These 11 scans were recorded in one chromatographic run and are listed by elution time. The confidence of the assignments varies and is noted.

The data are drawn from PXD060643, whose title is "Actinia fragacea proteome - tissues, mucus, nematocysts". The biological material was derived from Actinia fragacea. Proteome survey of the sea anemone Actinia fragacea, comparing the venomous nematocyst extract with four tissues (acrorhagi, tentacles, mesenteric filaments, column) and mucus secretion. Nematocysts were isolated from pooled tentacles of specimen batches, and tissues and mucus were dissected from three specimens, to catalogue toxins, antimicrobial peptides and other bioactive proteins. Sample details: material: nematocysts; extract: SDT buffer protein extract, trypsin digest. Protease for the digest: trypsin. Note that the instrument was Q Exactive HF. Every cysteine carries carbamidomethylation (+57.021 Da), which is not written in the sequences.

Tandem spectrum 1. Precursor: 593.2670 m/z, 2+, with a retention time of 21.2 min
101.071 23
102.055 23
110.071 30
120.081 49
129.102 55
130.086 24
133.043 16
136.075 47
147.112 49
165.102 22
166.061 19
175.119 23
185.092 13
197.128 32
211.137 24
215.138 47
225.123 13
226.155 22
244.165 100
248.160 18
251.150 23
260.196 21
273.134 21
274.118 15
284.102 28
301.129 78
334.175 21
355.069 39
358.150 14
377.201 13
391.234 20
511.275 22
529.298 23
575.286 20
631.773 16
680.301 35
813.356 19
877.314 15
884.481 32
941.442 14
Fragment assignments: 147.112: y1, 248.160: y2, 377.201: y3, 813.356: y7, 129.102: y1-H2O, 130.086: y1-NH3, 225.123: b2-H2O, 102.055: a1, 215.138: a2, 136.075: imm(Y)
Ranking:
#1 ELEDSAYETK via the M+1 peak: 70%
Neutral mass: 1184.519 Da (M+1 peak)

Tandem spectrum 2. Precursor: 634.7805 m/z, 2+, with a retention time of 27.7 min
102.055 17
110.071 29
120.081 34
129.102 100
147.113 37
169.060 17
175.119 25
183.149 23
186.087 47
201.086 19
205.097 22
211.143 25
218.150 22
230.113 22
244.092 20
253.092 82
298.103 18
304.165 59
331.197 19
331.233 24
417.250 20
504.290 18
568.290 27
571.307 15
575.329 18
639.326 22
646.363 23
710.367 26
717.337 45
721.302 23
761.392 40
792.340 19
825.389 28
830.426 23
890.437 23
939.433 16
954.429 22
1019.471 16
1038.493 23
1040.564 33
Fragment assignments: no assignments
Ranking: none found
Neutral mass: 1267.546 Da

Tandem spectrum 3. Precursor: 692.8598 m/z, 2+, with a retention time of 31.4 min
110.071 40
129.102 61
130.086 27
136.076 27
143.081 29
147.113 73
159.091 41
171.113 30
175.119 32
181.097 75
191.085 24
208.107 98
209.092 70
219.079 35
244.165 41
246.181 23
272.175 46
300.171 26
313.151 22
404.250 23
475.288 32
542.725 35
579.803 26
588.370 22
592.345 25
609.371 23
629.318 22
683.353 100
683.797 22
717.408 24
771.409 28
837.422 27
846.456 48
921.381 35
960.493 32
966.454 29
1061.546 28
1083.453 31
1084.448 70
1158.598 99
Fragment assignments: 147.113: y1, 246.181: y2, 404.250: y4, 475.288: y5, 588.370: y6, 717.408: y7, 846.456: y8, 960.493: y9, 1061.546: y10, 1158.598: y11, 579.803: y11^2, 129.102: y1-H2O, 130.086: y1-NH3, 208.107: b2-H2O, 209.092: b2-NH3, 683.353: prec-H2O^2, 171.113: internal-AV, 313.151: internal-PTN
Ranking:
#1 QPPTNEELASAVK via the M+1 peak: 99%
Modified residues: none | Calculated mass: 1382.7042 Da | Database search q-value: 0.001 | Neutral mass: 1383.705 Da (M+1 peak)

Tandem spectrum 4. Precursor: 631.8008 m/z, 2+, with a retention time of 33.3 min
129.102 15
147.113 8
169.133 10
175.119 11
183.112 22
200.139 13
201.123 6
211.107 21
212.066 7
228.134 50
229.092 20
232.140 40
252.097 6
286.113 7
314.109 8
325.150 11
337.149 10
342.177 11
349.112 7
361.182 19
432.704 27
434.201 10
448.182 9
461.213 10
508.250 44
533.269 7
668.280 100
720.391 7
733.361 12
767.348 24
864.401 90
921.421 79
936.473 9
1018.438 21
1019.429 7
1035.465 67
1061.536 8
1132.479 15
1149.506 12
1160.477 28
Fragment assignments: 175.119: y1, 232.140: y2, 361.182: y3, 508.250: y4, 668.280: y5, 767.348: y6, 864.401: y7, 432.704: y7^2, 921.421: y8, 461.213: y8^2, 1035.465: y9, 1149.506: y10, 228.134: b2, 342.177: b3, 1018.438: y9-NH3, 1132.479: y10-NH3, 211.107: b2-NH3, 325.150: b3-NH3, 200.139: a2, 229.092: internal-NN, 286.113: internal-NNG
Ranking:
#1 LNNGPVCFEGR: 75%
Neutral mass: 1261.587 Da

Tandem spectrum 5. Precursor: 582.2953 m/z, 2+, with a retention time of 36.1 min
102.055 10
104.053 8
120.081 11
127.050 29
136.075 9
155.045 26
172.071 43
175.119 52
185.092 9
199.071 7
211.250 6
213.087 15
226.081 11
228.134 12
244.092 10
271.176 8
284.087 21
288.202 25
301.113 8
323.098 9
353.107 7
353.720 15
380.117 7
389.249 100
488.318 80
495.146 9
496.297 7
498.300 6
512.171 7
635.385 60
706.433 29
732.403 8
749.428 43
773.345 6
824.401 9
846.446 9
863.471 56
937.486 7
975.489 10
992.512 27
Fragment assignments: 175.119: y1, 288.202: y2, 496.297: y4, 706.433: y6, 353.720: y6^2, 271.176: y2-NH3, 102.055: a1
Ranking:
#1 EDPDPLAHIR via the M+1 peak: 65%
Neutral mass: 1162.576 Da (M+1 peak)

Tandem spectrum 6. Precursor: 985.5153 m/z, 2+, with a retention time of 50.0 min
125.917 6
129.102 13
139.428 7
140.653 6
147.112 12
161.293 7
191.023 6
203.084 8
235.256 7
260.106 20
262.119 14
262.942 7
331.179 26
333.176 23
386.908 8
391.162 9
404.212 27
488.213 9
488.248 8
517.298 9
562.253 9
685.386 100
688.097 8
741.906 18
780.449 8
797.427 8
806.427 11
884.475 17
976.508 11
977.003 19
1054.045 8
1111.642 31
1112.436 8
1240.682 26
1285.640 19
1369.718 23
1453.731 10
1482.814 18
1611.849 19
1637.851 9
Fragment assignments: no assignments
Ranking: not identified
Neutral mass: 1969.016 Da

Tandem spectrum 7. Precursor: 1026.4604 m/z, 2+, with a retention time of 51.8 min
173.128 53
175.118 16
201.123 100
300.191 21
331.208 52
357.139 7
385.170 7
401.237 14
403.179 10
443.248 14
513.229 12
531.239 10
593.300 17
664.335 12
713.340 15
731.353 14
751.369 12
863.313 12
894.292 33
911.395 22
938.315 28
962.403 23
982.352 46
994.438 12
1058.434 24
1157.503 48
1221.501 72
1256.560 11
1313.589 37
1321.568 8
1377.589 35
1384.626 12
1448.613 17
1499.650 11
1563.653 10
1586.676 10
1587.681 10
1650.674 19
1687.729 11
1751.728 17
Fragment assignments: 175.118: y1, 331.208: y3, 593.300: y5, 664.335: y6, 751.369: y7, 911.395: y8, 1058.434: y9, 1221.501: y10, 1377.589: y12, 1448.613: y13, 1563.653: y14, 1650.674: y15, 1751.728: y16, 201.123: b2, 300.191: b3, 401.237: b4, 731.353: b8, 994.438: y9-CH4SO, 1157.503: y10-CH4SO, 1256.560: y11-CH4SO, 1313.589: y12-CH4SO, 1384.626: y13-CH4SO, 1499.650: y14-CH4SO, 1586.676: y15-CH4SO, 1687.729: y16-CH4SO, 713.340: b8-H2O, 1587.681: b15-H2O, 173.128: a2, 403.179: internal-VTSD
Ranking:
#1 TVVTSDAGVYM(ox)CSAFDGVR via the M+1 peak: 99%
Modified residues: oxidation on M11 | Calculated mass: 2049.9136 Da | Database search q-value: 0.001 | Neutral mass: 2050.906 Da (M+1 peak)

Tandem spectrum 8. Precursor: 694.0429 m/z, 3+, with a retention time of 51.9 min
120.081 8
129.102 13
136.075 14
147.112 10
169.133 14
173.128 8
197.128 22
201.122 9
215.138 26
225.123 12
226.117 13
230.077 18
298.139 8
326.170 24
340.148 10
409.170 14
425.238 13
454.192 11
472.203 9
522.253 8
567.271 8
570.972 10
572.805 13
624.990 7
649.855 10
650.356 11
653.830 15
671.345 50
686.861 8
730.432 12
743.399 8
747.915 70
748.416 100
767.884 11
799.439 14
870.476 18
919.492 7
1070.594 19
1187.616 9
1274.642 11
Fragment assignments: no assignments
Ranking: no peptide assigned
Neutral mass: 2079.107 Da

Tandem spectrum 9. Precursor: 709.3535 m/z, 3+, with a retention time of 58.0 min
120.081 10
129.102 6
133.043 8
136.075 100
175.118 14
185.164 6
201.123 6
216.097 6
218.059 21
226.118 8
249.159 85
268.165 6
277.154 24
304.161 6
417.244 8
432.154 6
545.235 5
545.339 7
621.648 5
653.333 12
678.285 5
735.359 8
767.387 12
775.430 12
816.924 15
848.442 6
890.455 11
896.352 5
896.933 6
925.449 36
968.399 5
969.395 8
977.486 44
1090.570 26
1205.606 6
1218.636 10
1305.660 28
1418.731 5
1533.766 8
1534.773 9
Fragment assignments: 175.118: y1, 417.244: y3, 545.339: y4, 775.430: y6, 890.455: y7, 977.486: y8, 1090.570: y9, 1218.636: y10, 1305.660: y11, 653.333: y11^2, 1418.731: y12, 1533.766: y13, 767.387: y13^2, 816.924: y14^2, 896.933: y15^2, 925.449: y16^2, 277.154: b2, 249.159: a2, 201.123: internal-LS, 216.097: internal-SQ, 218.059: internal-GC, 432.154: internal-GCVD, 133.043: imm(C(cam)), 136.075: imm(Y), 1534.773: y13 iso1
Ranking:
#1 YLGCVDLSQLSDTEKVE(me)R: 65%
#2 YLGCVDLSQLSDTEK(me)VER: 10%
Localization is not certain.
Neutral mass: 2125.039 Da

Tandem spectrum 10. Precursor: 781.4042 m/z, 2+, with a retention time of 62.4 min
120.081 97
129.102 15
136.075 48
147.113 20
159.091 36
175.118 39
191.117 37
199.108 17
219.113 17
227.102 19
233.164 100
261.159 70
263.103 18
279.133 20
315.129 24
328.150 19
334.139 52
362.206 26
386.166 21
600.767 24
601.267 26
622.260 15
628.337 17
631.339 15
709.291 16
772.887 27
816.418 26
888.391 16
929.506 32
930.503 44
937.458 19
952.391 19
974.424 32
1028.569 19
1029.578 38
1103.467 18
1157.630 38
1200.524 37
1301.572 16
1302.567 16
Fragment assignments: 147.113: y1, 631.339: y5, 816.418: y7, 929.506: y8, 1028.569: y9, 219.113: b2, 334.139: b3, 129.102: y1-H2O, 191.117: a2, 315.129: internal-DAGA, 386.166: internal-QQE, 120.081: imm(F), 930.503: y8 iso1, 1029.578: y9 iso1
Ranking:
#1 AFDAGAVLNAVQQEK via the M+1 peak: 99%
Modified residues: none | Calculated mass: 1559.7944 Da | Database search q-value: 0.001 | Neutral mass: 1560.794 Da (M+1 peak)

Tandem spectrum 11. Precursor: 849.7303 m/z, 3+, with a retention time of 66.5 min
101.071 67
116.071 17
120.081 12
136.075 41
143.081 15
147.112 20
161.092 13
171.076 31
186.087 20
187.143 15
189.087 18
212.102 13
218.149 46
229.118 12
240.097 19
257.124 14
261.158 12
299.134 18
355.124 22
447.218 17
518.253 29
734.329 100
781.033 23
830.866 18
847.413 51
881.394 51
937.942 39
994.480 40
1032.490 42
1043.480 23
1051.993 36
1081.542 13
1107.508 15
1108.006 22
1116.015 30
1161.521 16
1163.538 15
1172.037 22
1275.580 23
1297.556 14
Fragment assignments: 147.112: y1, 218.149: y2, 447.218: y4, 518.253: y5, 734.329: y7, 847.413: y8, 1032.490: y10, 1297.556: y12, 830.866: y15^2, 881.394: y16^2, 937.942: y17^2, 994.480: y18^2, 1051.993: y19^2, 1116.015: y20^2, 189.087: b2, 1043.480: y19-NH3^2, 1107.508: y20-NH3^2, 171.076: b2-H2O, 299.134: b3-H2O, 161.092: a2, 186.087: internal-GQ, 229.118: internal-DL, 257.124: internal-QQ, 101.071: imm(Q), 136.075: imm(Y), 1108.006: y20-NH3^2 iso1
Ranking:
#1 STQQDLLTSIYNEGQISEANDAK and a sodium ion in place of a proton (+21.982 Da), position not fixed by the fragments: 90%
Neutral mass: 2546.169 Da